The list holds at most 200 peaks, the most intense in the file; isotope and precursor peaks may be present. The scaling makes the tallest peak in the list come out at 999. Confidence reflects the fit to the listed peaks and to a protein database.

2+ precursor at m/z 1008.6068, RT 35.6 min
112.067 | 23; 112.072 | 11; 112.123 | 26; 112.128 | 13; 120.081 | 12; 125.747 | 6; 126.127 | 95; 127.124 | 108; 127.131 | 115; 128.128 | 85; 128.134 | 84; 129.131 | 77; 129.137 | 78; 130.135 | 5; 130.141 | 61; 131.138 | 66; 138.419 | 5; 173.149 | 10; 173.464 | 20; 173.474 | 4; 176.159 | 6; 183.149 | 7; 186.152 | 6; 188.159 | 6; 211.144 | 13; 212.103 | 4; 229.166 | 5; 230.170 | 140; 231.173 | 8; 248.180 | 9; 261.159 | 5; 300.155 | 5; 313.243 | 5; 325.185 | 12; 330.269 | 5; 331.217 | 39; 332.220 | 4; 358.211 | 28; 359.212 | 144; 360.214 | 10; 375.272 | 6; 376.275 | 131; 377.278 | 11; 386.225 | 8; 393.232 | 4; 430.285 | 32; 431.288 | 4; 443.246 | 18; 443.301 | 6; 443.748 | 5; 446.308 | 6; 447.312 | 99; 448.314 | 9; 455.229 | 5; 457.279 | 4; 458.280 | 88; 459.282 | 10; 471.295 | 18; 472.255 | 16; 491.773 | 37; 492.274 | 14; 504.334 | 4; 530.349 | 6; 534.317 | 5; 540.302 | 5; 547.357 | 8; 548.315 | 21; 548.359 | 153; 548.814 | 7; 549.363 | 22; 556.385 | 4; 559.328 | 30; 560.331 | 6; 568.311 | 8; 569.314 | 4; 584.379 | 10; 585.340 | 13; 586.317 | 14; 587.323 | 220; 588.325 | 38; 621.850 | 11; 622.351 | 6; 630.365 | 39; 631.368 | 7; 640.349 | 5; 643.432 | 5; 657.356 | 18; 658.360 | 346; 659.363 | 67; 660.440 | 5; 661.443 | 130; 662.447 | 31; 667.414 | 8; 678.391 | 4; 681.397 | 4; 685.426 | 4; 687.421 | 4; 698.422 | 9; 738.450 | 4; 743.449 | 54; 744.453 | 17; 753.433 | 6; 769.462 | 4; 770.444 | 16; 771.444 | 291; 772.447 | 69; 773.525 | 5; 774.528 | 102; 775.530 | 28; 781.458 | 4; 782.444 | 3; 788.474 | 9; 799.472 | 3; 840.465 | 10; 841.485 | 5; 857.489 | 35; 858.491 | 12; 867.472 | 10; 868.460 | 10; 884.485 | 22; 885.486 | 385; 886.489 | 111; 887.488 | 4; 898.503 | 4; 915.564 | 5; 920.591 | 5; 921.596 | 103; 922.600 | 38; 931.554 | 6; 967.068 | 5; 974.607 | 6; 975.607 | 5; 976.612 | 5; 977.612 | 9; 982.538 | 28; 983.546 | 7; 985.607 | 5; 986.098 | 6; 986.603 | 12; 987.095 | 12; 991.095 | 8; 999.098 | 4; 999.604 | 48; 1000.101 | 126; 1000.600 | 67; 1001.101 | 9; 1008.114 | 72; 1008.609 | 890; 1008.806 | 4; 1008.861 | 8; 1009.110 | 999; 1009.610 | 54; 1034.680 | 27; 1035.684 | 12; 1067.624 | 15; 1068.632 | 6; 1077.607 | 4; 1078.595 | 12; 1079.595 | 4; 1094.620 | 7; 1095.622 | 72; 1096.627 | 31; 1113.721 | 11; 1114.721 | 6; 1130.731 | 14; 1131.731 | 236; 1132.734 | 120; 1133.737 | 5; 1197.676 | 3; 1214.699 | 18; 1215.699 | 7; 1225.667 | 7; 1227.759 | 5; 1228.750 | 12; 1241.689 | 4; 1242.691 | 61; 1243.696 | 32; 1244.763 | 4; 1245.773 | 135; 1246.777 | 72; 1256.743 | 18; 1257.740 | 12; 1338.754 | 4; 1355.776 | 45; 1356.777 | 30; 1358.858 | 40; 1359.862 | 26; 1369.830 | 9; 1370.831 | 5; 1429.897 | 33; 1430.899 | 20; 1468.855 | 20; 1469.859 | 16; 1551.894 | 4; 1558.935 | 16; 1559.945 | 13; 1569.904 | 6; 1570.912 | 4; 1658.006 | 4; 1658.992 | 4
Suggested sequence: (+229.16)-EVEAINPLFLLTAK(+229.16) (99%)
Modifications: a TMT 6/10/11-plex tag on the N-terminus and a TMT 6/10/11-plex tag on K14
Formula: C89[13C]8H160N18[15N]2O25
Error: -4.1 ppm
Matched intensity: 91%
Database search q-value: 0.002
Organism: Chaetomium thermophilum
Stretches of unproven order: none
Annotation:
y1	376.275
y2	447.312
y3	548.359
y4	661.443
y5	774.528
y6	921.596
y7	1034.680
y8	1131.731
y9	1245.773
y10	1358.858
y11	1429.897
y12	1558.935
y13	1658.006
b1	359.212
b2	458.280
b3	587.323
b4	658.360
b5	771.444
b6	885.486
b7	982.538
b8	1095.622
b9	1242.691
b10	1355.776
b11	1468.855
b12	1569.904
y3-H2O	530.349
y4-H2O	643.432
y8-H2O	1113.721
y9-H2O	1227.759
y9-NH3	1228.750
b4-H2O	640.349
b5-H2O	753.433
b6-H2O	867.472
b6-NH3	868.460
b8-H2O	1077.607
b8-NH3	1078.595
b9-NH3	1225.667
b10-NH3	1338.754
b12-H2O	1551.894
a1	331.217
a2	430.285
a3	559.328
a4	630.365
a5	743.449
a6	857.489
a8	1067.624
a9	1214.699
precursor-H2O^2	999.604
precursor-NH3^2	1000.101
precursor^2	1008.609
int(PL-CO)	183.149
int(PL)	211.144
int(NP)	212.103
int(LF)	261.159
int(VEA)	300.155
int(INP)	325.185
int(PLF)	358.211
int(PLFL)	471.295
int(NPLF)	472.255
int(PLFLL)	584.379
int(PLFLLT)	685.426
immonium F	120.081
whole tag	230.170
reporter ion	126.127
reporter ion	127.124
reporter ion	127.131
reporter ion	128.128
reporter ion	128.134
reporter ion	129.131
reporter ion	129.137
reporter ion	130.135
reporter ion	130.141
reporter ion	131.138
whole tag M+1	231.173
a1 M+1	332.220
b1 M+1	360.214
y1 M+1	377.278
a2 M+1	431.288
y2 M+1	448.314
b2 M+1	459.282
y3 M+1	549.363
a3 M+1	560.331
b3 M+1	588.325
a4 M+1	631.368
b4 M+1	659.363
y4 M+1	662.447
a5 M+1	744.453
b5 M+1	772.447
y5 M+1	775.530
a6 M+1	858.491
b6 M+1	886.489
b6 M+2	887.488
y6 M+1	922.600
b7 M+1	983.546
precursor-NH3^2 M+1	1000.600
precursor-NH3^2 M+2	1001.101
precursor^2 M+1	1009.110
precursor^2 M+2	1009.610
y7 M+1	1035.684
a8 M+1	1068.632
b8-NH3 M+1	1079.595
b8 M+1	1096.627
y8-H2O M+1	1114.721
y8 M+1	1132.734
y8 M+2	1133.737
a9 M+1	1215.699
b9 M+1	1243.696
y9 M+1	1246.777
b10 M+1	1356.777
y10 M+1	1359.862
y11 M+1	1430.899
b11 M+1	1469.859
y12 M+1	1559.945
b12 M+1	1570.912

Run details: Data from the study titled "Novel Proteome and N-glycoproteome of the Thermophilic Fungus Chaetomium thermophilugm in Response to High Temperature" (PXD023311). In terms of species, the sample is from Thermochaetoides thermophila. Sample details: strain: CGMCC 3.17990; material: mycelium; medium: CCM medium; time: 3 days growth; temperature: 30, 50 and 55 °C mixed in one TMT set; fraction: 16. Enzyme: trypsin. Measured on Q Exactive Plus (HCD).